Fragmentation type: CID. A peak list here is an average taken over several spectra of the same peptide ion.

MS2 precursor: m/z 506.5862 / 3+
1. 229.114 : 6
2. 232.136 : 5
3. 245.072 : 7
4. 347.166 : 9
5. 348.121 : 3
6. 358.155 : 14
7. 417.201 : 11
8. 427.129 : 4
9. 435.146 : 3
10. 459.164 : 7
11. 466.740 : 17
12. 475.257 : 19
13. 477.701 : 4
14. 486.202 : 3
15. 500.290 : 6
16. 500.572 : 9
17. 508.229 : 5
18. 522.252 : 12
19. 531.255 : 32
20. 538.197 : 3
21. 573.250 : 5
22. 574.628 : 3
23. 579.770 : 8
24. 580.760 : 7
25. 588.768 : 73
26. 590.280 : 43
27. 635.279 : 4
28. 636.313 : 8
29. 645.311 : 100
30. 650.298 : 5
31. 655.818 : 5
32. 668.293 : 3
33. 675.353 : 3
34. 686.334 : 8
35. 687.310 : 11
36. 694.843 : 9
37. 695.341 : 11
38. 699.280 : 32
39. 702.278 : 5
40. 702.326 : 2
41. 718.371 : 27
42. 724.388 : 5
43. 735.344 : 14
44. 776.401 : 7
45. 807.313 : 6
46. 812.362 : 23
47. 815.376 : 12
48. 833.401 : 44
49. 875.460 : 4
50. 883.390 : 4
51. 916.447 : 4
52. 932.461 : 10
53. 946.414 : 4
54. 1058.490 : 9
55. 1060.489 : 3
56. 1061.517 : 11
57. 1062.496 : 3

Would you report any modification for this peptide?
None to report.

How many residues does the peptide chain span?
The peptide has 13 residues.

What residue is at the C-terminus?
R, arginine.

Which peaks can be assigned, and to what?
645.311 y11++
588.768 y10++
833.401 y7+
590.280 y5+
531.255 y9++
718.371 y6+
475.257 y4+
466.740 y8++
358.155 internal-LDE
522.252 b9++
815.376 y7-H2O+
417.201 y7++
1061.517 y9+
695.341 y12++ M+1
932.461 y8+
347.166 y3+
500.572 parent-H2O+++
694.843 y12++
636.313 y11-H2O++
686.334 y12-NH3++
579.770 y10-H2O++
245.072 internal-DE
459.164 internal-DEVD
229.114 b2+
232.136 y2+
573.250 y5-NH3+
635.279 b11-NH3++

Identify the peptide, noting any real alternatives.
EVLDEVDKDKDGR
Confidence: near certain

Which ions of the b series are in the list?
b2 and b9.

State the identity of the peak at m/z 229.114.
Peak m/z 229.114 -> b2+: the first 2 residues (EV), charge 1+.

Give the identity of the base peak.
That's y11++ at m/z 645.311, in other words the last 11 residues (LDEVDKDKDGR), charge 2+.